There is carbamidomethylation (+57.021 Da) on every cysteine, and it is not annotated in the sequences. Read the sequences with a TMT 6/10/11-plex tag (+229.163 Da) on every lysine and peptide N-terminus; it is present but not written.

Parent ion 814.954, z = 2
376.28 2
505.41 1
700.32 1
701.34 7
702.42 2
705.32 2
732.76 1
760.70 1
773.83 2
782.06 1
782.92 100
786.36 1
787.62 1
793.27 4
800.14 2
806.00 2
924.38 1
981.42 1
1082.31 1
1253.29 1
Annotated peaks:
- y4, 705.32
- b6, 924.38
- prec-H2O++, 806.00
Leading candidate: GM[+15.9949]ITFESIEK
Confidence: probable, 90%
Formula: C67[13C]8H123N13[15N]2O22S
Calculated mass: 1627.8897 Da
Explained intensity: 4%
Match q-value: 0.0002
From protein: Plasminogen receptor (KT) (PLGRKT, Q9HBL7)
Position in protein: 126-135
Residues the ladder does not order: G1-E6, S7-K10

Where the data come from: Sample: Homo sapiens. Experimental condition: run type: fraction series; material: hiPSC-derived pancreatic endocrine cells and adult pancreatic islets (mixed in TMT pool); extract: basic pH reversed-phase peptide fraction. enzyme=trypsin. Spectra were recorded on Orbitrap Fusion using CID fragmentation. MS2 resolution: low (0.5 m/z tolerance).